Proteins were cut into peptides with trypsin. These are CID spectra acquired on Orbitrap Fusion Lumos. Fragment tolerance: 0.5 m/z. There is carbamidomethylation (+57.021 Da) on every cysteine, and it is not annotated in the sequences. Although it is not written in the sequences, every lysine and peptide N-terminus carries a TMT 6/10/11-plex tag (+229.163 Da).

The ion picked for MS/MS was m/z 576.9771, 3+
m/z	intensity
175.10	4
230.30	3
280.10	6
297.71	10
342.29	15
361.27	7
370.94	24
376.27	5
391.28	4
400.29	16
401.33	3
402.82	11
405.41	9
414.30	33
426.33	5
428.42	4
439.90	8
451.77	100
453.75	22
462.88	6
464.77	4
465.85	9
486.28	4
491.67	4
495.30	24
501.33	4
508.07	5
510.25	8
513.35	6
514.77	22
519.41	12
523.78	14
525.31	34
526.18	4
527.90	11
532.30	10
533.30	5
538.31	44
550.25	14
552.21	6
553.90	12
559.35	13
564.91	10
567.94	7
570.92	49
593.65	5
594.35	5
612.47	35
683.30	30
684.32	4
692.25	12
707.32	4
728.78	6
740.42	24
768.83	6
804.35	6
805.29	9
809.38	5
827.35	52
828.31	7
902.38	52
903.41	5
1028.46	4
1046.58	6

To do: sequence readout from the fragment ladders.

With m/z 576.9771 and charge 3+, the precursor has a neutral mass of 1727.909 Da.

Beginning at water plus a proton (19.018), read the y ions from the C-terminus:
y1 175.10: +156.08 = R
y? 525.31: +350.21 = a stretch of undetermined residues
y? 692.25: +166.94 = a stretch of undetermined residues
y? 805.29: +113.04 = L/I
y? 902.38: +97.09 = P
y? 1046.58: +144.20 = possibly G + S (order not shown)
Between the last y ion and the whole peptide (MH+): 682.34 = a stretch of undetermined residues

b series, N-terminal end first, starting from the mass of a proton (1.007):
b2 426.33: +425.32 = possibly P + V, after taking off the terminal +229.16 (order not shown)
b3 513.35: +87.02 = S
b4 612.47: +99.12 = V
b5 683.30: +70.83 = A
b6 740.42: +57.12 = G
b7 827.35: +86.93 = S

Partial sequence: (425.32 Da)SVAGSPL(166.94 Da)(350.21 Da)R. L = Leu or Ile.

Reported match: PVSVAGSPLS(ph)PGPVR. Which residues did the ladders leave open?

The gap of 425.32 is (tmt)-PV, calculated 425.284.
The gap of 166.94 is S(ph), calculated 166.998.
The gap of 350.21 is PGPV, calculated 350.195.
Whole peptide: calculated 1727.917 Da, measured 1727.909.

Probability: 0.99
Assigned peaks: 175.10 -> y1 | 525.31 -> y5 | 692.25 -> y6 | 805.29 -> y7 | 902.38 -> y8 | 451.77 -> y8++ | 1046.58 -> y10 | 523.78 -> y10++ | 559.35 -> y11++ | 426.33 -> b2 | 513.35 -> b3 | 612.47 -> b4 | 683.30 -> b5 | 342.29 -> b5++ | 740.42 -> b6 | 827.35 -> b7 | 414.30 -> b7++ | 462.88 -> b8++ | 519.41 -> b9++ | 707.32 -> y7-H3PO4 | 804.35 -> y8-H3PO4 | 1028.46 -> y10-H2O | 514.77 -> y10-H2O++ | 550.25 -> y11-H2O++ | 809.38 -> b7-H2O | 405.41 -> b7-H2O++ | 453.75 -> b8-H2O++ | 553.90 -> b10-H3PO4++ | 370.94 -> y3 or b6++ | 495.30 -> y9++ or b3-H2O | 510.25 -> y11-H3PO4++ or b9-H2O++ | 570.92 -> prec-H2O+++ | 526.18 -> y5 isotope | 684.32 -> b5 isotope | 828.31 -> b7 isotope | 903.41 -> y8 isotope